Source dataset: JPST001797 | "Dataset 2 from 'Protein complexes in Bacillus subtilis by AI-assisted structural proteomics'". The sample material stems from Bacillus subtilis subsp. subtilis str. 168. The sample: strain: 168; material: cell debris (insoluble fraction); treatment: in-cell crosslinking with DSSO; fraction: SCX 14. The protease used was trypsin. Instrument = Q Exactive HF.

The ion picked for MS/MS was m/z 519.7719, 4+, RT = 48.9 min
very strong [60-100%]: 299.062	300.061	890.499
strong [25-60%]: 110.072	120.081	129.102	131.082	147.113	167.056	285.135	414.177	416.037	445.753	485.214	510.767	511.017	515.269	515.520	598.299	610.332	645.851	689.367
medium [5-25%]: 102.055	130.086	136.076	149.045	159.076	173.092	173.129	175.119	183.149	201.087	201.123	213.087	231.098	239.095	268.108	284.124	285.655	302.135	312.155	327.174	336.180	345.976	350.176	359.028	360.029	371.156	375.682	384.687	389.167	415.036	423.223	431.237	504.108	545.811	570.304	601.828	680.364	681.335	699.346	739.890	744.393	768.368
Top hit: FHEALTSAETVPLKEFEK (0.99)
Modifications: none | Molecular formula: C95H146N22O30 | Monoisotopic mass: 2075.0575 Da | Error: +0.5 ppm | Intensity explained: 62% | Bond coverage: 12 of 17 | Neutral mass: 2075.058 Da
Peak identities:
m/z 102.055: immonium E
m/z 110.072: immonium H
m/z 120.081: immonium F
m/z 129.102: y1-H2O
m/z 130.086: y1-NH3
m/z 131.082: int(SA-CO)
m/z 147.113: y1
m/z 159.076: int(SA)
m/z 173.092: int(EA-CO)
m/z 173.129: int(TV-CO)
m/z 201.087: int(EA)
m/z 201.123: int(TV)
m/z 213.087: int(ET-H2O)
m/z 231.098: int(ET)
m/z 284.124: int(AET-H2O)
m/z 285.135: b2
m/z 302.135: int(AET)
m/z 350.176: b6²⁺
m/z 384.687: b7-H2O²⁺
m/z 389.167: int(TSAE)
m/z 414.177: b3
m/z 423.223: y3
m/z 445.753: y7²⁺
m/z 485.214: b4
m/z 515.269: precursor-H2O⁴⁺
m/z 515.520: precursor-NH3⁴⁺
m/z 545.811: y9²⁺
m/z 570.304: a5
m/z 598.299: b5
m/z 610.332: y10²⁺
m/z 645.851: y11²⁺
m/z 680.364: y5
m/z 681.335: b6-H2O
m/z 689.367: y12²⁺
m/z 699.346: b6
m/z 739.890: y13²⁺
m/z 744.393: int(PLKEFE)
m/z 768.368: b7-H2O
m/z 890.499: y7